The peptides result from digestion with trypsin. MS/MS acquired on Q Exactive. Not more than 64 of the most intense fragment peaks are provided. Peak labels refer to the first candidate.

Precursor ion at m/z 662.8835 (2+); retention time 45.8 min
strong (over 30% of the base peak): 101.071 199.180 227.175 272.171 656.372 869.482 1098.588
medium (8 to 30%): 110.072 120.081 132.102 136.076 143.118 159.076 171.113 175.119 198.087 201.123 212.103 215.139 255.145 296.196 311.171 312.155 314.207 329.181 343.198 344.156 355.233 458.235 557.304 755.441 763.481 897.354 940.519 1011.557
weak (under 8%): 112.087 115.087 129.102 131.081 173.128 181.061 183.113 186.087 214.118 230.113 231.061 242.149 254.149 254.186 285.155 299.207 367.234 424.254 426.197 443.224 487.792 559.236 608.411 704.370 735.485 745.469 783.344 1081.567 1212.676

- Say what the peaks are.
    175.119 y1
  272.171 y2
  458.235 y4
  557.304 y5
  656.372 y6
  755.441 y7
  869.482 y8
  940.519 y9
  1011.557 y10
  1098.588 y11
  227.175 b2
  314.207 b3
  255.145 y2-NH3
  1081.567 y11-NH3
  296.196 b3-H2O
  367.234 b4-H2O
  199.180 a2
  131.081 SA-CO internal
  159.076 SA internal
  173.128 LS-CO internal
  183.113 LS-H2O internal
  186.087 AN internal
  201.123 LS internal
  212.103 SAA-H2O internal
  214.118 NV internal
  230.113 SAA internal
  285.155 ANV internal
  343.198 LSAA internal
  344.156 SAAN internal
  355.233 VVVG internal
  112.087 imm. R-NH3

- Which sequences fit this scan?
  ILSAANVVVGEPR (prob. 0.99)

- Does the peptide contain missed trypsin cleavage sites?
  There are none.